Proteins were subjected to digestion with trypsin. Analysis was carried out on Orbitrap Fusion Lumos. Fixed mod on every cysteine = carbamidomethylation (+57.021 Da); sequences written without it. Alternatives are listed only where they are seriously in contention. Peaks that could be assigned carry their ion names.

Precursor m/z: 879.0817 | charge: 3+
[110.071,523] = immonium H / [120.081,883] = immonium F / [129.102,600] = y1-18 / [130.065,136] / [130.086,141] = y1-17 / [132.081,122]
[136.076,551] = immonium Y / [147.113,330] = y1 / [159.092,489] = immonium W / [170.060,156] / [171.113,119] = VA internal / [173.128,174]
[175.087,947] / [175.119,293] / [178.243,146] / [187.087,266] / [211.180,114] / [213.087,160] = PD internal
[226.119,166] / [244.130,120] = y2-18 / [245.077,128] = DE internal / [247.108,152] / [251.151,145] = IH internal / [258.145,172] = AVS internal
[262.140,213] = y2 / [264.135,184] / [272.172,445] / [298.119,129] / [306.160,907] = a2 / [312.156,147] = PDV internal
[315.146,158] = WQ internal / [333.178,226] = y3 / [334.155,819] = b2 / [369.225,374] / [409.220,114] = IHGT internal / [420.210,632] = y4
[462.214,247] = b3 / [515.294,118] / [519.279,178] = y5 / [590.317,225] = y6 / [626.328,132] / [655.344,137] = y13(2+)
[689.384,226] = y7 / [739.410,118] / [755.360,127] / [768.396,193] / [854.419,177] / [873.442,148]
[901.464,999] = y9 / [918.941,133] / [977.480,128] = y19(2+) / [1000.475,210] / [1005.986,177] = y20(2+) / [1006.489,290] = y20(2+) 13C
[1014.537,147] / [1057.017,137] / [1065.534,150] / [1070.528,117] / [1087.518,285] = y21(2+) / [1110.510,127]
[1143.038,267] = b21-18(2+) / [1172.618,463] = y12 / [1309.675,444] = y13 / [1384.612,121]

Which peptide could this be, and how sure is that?
FWQYGADETDIHGTIPDVAVSADK
Estimated probability: 99%

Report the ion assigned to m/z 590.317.
The ion y6 gives the peak at m/z 590.317; it corresponds to the last 6 residues (AVSADK), charge 1+.

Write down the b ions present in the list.
b2 and b3.

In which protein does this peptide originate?
Peptidase S41 (CTM62_12030, A0A2D3LA57), residues 451 to 474 (not unique: other genes encoding it, 1).